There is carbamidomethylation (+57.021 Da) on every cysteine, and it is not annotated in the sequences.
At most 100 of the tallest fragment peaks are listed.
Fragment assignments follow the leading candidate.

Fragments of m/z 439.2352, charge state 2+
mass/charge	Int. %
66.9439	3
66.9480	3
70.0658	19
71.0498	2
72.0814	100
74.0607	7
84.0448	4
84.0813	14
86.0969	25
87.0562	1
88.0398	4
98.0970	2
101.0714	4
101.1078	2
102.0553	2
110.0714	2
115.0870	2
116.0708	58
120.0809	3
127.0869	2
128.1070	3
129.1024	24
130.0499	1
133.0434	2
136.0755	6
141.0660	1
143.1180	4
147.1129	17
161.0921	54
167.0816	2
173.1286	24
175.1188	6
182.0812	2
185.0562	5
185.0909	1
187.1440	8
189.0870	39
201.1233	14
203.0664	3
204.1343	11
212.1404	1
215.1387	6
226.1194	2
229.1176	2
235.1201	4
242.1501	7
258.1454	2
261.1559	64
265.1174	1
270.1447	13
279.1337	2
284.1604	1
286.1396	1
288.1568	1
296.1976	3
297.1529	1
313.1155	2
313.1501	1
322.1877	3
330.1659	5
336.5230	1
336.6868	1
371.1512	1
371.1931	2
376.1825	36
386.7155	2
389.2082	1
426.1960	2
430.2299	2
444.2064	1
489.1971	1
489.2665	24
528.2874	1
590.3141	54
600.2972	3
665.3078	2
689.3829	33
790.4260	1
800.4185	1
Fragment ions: 147.1129 y1, 204.1343 y2, 261.1559 y3, 376.1825 y4, 489.2665 y5, 590.3141 y6, 689.3829 y7, 790.4260 y8, 189.0870 b2, 288.1568 b3, 129.1024 y1-H2O, 386.7155 y8-H2O²⁺, 270.1447 b3-H2O, 371.1931 b4-H2O, 161.0921 a2, 430.2299 p-H2O²⁺, 173.1286 internal TV-CO, 187.1440 internal TL-CO, 201.1233 internal TV, 215.1387 internal TL, 229.1176 internal LD, 286.1396 internal LDG, 330.1659 internal TLD, 72.0814 imm V, 74.0607 imm T, 84.0813 imm K-NH3, 86.0969 imm L/I, 88.0398 imm D, 101.1078 imm K
Ranking:
* STVTLDGGK (near certain, 99%)
Mods: none
Monoisotopic mass: 876.4553 Da
Precursor mass error: +0.7 ppm
Share of listed intensity explained: 75%
Protein's organism: Canis lupus
Order not fixed by the main ion series: none

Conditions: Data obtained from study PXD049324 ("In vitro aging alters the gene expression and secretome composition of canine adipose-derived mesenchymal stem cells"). The sample originates from Canis lupus familiaris. The sample: strain: adipose-derived mesenchymal stem cells; material: secretome (conditioned culture medium); health: healthy donor; medium: serum-free DMEM low glucose, 48 h; extract: TCA/deoxycholate protein precipitation, trypsin digest. Protease used: trypsin. Mass spectrometer: Q Exactive Plus.